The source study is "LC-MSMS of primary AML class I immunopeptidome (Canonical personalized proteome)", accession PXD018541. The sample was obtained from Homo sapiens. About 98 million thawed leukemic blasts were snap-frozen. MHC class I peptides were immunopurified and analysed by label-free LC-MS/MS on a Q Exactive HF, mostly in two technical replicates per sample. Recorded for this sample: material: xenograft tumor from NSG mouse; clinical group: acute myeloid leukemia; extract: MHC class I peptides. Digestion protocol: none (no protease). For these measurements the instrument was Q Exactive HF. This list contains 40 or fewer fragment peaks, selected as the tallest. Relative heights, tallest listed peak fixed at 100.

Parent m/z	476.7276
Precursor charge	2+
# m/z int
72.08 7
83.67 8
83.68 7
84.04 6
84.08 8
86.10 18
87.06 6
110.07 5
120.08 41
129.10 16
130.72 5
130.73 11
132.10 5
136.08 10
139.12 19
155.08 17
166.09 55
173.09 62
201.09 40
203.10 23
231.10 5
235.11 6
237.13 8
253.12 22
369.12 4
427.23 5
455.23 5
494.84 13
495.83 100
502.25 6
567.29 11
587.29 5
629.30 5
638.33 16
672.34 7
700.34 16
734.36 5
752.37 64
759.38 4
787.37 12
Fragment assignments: y7 752.37; a2 173.09; y1 166.09; imm F 120.08; b2 201.09; y2 253.12; y6 638.33; b7 700.34; b8 787.37; y5 567.29; a7 672.34; imm N 87.06; imm E-H2O 84.04; y2-H2O 235.11; b6 629.30; y7-H2O 734.36; a8 759.38
ID: AENARSASF
Probability: 99%
Runners-up: none
Formula: C39H61N13O15; Share of listed intensity explained: 55%; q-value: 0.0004; Source protein: GRB2-associated-binding protein 2 (GAB2, Q9UQC2); Order not shown by the fragments: A1-E2, R5-S6